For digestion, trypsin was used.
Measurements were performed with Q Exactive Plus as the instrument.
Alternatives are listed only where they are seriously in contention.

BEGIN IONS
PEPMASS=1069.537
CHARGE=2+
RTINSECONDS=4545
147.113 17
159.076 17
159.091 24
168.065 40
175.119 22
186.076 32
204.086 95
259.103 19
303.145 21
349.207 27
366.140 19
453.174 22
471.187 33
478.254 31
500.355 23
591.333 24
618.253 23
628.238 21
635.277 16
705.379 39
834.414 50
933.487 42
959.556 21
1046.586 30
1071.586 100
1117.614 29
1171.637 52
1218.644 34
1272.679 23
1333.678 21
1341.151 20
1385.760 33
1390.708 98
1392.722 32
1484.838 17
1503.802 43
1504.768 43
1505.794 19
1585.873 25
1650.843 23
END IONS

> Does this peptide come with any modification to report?
No, nothing to report.

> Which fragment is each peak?
147.113 [y1 +K] | 349.207 [y3 +TT] | 478.254 [y4 +E] | 591.333 [y5 +L] | 705.379 [y6 +N] | 834.414 [y7 +E] | 933.487 [y8 +V] | 1046.586 [y9 +L] | 1117.614 [y10 +A] | 1218.644 [y11 +T] | 1333.678 [y12 +D] | 1390.708 [y13 +G] | 1503.802 [y14 +L] | 1650.843 [y15 +F] | 159.076 [b2 +SA] | 635.277 [b7] | 471.187 [b6-NH3] | 618.253 [b7-NH3] | 259.103 [internal SGN]

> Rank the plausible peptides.
SAASGNFLGDTALVENLETTK (99%)

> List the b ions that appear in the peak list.
b2 and b7.